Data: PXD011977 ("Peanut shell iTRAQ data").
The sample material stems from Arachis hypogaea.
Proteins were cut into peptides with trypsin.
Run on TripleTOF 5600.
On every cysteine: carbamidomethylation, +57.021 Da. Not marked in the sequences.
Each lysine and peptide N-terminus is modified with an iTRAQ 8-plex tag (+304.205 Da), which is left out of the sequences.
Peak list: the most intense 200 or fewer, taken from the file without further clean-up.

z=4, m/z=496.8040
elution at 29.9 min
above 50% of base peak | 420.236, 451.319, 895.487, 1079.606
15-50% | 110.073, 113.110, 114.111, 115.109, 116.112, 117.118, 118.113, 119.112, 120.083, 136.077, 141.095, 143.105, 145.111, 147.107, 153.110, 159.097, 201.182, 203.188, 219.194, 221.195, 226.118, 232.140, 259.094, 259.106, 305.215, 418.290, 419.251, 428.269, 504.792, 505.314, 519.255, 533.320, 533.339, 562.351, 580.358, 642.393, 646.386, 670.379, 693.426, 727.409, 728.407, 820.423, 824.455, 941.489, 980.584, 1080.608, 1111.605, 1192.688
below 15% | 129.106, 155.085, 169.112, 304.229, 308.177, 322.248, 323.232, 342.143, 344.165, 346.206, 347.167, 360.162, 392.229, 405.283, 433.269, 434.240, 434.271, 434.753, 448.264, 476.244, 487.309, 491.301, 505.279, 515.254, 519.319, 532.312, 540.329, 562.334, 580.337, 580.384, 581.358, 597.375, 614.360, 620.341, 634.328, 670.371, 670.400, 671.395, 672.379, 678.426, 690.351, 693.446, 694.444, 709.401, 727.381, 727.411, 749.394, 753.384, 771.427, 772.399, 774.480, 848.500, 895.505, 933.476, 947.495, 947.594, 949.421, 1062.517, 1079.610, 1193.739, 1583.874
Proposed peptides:
- DIHGPALALVLEK (0.99)
PTMs: only the fixed ones; Elemental formula: C77[13C]14H154N22[15N]2O24; Theoretical neutral mass: 1983.1978 Da; Precursor mass error: -5.5 ppm; Explained intensity: 40%; Bonds covered: 12 of 12; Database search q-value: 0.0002; Observed mass: 1983.187 Da; Residues whose order the peaks leave open: none
Peaks accounted for:
y1	451.319
y2	580.358
y3	693.446
b1	420.236
b2	533.320
b3	670.379
b4	727.409
b5	824.455
b6	895.487
b7++	504.792
b8	1079.610
b9	1192.688
b10++	646.386
y2-H2O	562.351
y12-NH3++	774.480
b4-H2O	709.401
a3	642.393
internal GPA	226.118
imm(H)	110.073
reporter	113.110
reporter	114.111
reporter	115.109
reporter	116.112
reporter	117.118
reporter	118.113
reporter	119.112
y2 isotope	581.358
b4 isotope	728.407